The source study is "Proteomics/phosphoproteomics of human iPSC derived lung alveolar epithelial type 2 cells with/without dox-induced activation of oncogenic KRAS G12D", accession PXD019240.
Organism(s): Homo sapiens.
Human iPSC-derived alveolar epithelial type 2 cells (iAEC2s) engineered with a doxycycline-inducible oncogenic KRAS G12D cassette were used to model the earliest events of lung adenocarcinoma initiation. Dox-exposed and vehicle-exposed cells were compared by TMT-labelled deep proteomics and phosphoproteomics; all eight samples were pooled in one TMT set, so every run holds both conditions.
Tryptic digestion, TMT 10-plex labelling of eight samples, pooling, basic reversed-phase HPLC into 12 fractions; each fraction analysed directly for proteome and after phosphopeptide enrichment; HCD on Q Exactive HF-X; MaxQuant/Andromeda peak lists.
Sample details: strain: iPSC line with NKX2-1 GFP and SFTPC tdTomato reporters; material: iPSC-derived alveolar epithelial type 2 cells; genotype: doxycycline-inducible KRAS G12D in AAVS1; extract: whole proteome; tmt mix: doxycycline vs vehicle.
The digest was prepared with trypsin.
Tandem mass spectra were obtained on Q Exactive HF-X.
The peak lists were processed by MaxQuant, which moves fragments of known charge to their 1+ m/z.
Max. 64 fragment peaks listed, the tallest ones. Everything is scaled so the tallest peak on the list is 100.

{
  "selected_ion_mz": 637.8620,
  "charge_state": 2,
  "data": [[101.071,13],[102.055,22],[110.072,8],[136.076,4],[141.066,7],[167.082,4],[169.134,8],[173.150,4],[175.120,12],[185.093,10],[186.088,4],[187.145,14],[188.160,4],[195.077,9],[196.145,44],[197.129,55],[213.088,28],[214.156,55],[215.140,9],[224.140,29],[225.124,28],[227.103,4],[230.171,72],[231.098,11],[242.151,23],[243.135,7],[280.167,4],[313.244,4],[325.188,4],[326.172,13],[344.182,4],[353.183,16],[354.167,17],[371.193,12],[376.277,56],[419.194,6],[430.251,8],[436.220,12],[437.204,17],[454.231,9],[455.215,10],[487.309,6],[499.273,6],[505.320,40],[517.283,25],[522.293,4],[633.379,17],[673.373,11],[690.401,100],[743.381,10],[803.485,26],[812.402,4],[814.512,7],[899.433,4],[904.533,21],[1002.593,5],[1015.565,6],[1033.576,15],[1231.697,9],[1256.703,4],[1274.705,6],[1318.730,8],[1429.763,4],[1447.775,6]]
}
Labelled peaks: 101.071: a1; 102.055: immonium E; 186.088: internal-GQ; 187.145: internal-TL-CO; 197.129: internal-TL-H2O; 213.088: internal-ET-H2O; 214.156: a2; 215.140: internal-TL; 224.140: b2-H2O; 225.124: b2-NH3; 230.171: intact tag; 231.098: internal-ET; 242.151: b2; 243.135: internal-LE; 326.172: internal-LET-H2O; 344.182: internal-LET; 353.183: b3-H2O; 354.167: b3-NH3; 371.193: b3; 376.277: y1; 454.231: b4-H2O; 455.215: b4-NH3; 487.309: y2-H2O; 505.320: y2; 633.379: y3; 673.373: y4-NH3; 690.401: y4; 803.485: y5; 904.533: y6; 1015.565: y7-H2O; 1033.576: y7
What it could be: {"QLETLGQEK(+229.16)": 0.99}
Modified residues: a TMT 6/10/11-plex tag on K9
Elemental formula: C52[13C]4H96N13[15N]O19
Monoisotopic mass: 1273.7081 Da
Intensity explained: 73%
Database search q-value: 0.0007
Organism: Homo sapiens
Observed mass: 1273.709 Da